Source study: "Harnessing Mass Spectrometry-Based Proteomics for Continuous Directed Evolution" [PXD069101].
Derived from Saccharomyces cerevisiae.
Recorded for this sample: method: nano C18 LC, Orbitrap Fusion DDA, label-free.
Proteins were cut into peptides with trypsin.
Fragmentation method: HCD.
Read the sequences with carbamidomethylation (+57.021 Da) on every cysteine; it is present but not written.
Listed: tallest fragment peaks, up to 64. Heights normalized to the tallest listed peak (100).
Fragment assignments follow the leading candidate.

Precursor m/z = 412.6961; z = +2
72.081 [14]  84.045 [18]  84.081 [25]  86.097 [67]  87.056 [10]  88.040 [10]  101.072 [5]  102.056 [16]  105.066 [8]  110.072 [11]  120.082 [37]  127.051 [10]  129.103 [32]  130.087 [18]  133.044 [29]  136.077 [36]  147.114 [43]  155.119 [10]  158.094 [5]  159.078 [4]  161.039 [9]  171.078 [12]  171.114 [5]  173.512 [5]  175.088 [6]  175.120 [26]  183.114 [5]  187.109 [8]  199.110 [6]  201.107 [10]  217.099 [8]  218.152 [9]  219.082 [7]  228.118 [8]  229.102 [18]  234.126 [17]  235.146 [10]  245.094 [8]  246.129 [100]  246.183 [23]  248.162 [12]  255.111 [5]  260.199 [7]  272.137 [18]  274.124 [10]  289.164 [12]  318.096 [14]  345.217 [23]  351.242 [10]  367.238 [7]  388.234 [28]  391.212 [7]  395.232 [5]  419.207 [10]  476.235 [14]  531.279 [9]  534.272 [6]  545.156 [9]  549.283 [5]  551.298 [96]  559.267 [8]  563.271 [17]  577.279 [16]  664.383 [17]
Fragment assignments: {"147.114": "y1 +K", "246.183": "y2 +V", "476.235": "y4 +DD", "563.271": "y5 +S", "129.103": "y1-H2O", "130.087": "y1-NH3", "245.094": "b2-NH3", "87.056": "a1", "234.126": "a2", "72.081": "immonium V", "84.081": "immonium K-NH3", "88.040": "immonium D", "120.082": "immonium F"}
Plausible peptides:
1. NFSDDVK 0.95
Modifications: none; Precursor error: +7.8 ppm; Bonds covered: 4 of 6; Taxon: Saccharomyces cerevisiae; Neutral mass: 823.378 Da; Order taken from the database: N1-F2